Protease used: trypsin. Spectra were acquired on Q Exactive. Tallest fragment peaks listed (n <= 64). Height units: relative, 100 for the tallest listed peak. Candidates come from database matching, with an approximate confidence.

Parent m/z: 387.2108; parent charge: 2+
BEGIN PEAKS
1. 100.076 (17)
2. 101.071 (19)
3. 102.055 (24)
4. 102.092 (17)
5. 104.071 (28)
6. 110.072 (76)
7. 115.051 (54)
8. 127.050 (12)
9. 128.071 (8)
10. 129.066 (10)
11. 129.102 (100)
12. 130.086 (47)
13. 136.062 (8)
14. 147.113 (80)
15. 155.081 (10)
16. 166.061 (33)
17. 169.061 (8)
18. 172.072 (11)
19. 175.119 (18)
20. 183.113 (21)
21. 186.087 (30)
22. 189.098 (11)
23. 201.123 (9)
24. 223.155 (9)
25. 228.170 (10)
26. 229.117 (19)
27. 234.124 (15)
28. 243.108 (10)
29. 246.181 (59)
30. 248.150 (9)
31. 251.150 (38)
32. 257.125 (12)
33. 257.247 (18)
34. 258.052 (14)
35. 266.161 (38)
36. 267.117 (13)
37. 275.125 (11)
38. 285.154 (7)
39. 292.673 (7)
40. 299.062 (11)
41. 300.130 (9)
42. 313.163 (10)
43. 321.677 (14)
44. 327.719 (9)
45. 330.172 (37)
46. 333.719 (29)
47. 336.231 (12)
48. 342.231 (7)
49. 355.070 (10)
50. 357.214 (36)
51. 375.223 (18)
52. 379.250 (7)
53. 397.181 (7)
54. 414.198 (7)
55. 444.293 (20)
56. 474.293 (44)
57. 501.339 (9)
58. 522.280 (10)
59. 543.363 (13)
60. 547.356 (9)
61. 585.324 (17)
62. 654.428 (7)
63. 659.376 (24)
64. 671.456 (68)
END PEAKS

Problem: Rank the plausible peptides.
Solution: GGGQVEVK
Estimated confidence: 99%
Other possibilities: none close

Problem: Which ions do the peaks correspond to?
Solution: 101.071: imm. Q | 102.055: imm. E | 115.051: b2 | 129.102: y1-H2O | 130.086: y1-NH3 | 147.113: y1 | 172.072: b3 | 228.170: y2-H2O | 243.108: internal-GGQ | 246.181: y2 | 285.154: internal-GQV | 292.673: y5-H2O²⁺ | 300.130: b4 | 321.677: y6-NH3²⁺ | 357.214: y3-H2O | 375.223: y3 | 414.198: internal-GQVE | 474.293: y4 | 585.324: y5-NH3 | 659.376: y6